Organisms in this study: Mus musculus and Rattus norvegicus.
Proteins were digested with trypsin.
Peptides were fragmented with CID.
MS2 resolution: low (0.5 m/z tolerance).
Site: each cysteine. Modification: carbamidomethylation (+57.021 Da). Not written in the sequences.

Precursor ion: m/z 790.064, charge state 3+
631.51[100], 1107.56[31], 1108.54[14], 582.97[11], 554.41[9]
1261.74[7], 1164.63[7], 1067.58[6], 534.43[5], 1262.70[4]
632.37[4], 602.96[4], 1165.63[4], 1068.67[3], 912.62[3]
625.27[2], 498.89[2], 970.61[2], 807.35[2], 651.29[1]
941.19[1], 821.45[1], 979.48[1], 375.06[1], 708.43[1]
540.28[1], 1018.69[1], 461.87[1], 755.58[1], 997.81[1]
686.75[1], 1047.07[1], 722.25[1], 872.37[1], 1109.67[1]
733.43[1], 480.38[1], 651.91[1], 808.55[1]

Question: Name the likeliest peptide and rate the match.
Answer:
1. CDVIHPVTGQPPPYVVEWFK, secure, 99%

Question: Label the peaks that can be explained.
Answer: 534.43 y8(2+) | 554.41 b10(2+) | 582.97 y9(2+) | 602.96 b11(2+) | 625.27 b5 | 631.51 y10(2+) | 1067.58 y8 | 1068.67 y8 iso1 | 1107.56 b10 | 1108.54 b10 iso1 | 1164.63 y9 | 1165.63 y9 iso1 | 1261.74 y10 | 1262.70 y10 iso1

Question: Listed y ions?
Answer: y8, y9 and y10.